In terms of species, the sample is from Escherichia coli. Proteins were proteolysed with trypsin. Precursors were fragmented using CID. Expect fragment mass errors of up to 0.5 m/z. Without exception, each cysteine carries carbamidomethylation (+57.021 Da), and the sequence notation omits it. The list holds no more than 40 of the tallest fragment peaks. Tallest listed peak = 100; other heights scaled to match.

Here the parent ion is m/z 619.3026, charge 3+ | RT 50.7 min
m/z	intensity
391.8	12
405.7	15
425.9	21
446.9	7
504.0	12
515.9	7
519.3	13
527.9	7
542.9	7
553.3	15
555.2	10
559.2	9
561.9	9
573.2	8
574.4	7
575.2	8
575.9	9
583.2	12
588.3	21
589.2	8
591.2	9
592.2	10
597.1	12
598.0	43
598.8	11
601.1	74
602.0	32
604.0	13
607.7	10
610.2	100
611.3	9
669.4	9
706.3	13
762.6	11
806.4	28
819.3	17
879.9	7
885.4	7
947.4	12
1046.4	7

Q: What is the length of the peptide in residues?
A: Its length is 16 residues.

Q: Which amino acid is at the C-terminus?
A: The residue is lysine (K).

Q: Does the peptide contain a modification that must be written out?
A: Yes. Modification(s): oxidation on M2.

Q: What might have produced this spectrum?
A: PM[Oxidation]NCPGHVQIFNQGLK
Estimated confidence: 0.95

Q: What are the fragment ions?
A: b7(2+) = 405.7, b9(2+) = 519.3, y5 = 559.2, b10(2+) = 575.9, y10(2+) = 592.2, y12(2+) = 669.4, y6 or b12(2+) = 706.3, y14(2+) = 806.4, y7 = 819.3, y15(2+) = 879.9, y8 = 947.4, y9 = 1046.4

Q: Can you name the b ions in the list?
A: b7, b9 and b10.